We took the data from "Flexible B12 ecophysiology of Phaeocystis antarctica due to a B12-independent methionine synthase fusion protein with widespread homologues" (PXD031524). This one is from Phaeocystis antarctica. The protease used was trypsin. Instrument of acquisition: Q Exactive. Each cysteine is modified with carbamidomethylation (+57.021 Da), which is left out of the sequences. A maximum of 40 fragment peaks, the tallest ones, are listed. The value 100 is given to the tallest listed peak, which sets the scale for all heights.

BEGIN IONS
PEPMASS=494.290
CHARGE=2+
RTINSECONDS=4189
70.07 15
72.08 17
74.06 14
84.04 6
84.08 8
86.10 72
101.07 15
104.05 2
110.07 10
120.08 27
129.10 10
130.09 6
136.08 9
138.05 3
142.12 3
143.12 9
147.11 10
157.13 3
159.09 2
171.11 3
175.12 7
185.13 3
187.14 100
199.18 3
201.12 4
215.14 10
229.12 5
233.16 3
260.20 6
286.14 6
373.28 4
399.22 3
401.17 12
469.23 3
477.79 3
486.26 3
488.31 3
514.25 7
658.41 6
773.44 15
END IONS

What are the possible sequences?
* TLDGIDLLK (confidence 99%)

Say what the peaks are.
a1 (74.06); imm(K-NH3) (84.08); imm(L/I) (86.10); y1-H2O (129.10); y1-NH3 (130.09); internal GI-CO (143.12); y1 (147.11); internal GI (171.11); a2 (187.14); internal LD-CO (201.12); b2 (215.14); internal LD (229.12); y2 (260.20); internal LDG (286.14); y3 (373.28); internal LDGI (399.22); internal DGID (401.17); y4 (488.31); y6 (658.41); y7 (773.44)